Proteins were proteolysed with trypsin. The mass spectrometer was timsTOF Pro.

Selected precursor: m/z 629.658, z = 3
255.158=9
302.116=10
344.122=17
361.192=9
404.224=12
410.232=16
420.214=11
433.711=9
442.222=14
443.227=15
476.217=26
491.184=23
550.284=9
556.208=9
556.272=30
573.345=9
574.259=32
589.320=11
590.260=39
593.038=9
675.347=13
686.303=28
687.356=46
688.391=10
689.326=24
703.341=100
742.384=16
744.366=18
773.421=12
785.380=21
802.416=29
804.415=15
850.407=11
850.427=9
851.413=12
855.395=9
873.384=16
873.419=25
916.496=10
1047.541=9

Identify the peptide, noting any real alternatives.
VINDNFVIVEGLMSTVH - near certain

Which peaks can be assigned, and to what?
y4 443.227
y5 574.259
y6 687.356
y7 744.366
y8 873.419
b4 442.222
b5 556.272
b6 703.341
b7 802.416
y8-H2O 855.395
b6-NH3 686.303
b7-NH3 785.380
a6 675.347
int. NDN 344.122
int. DNFV 476.217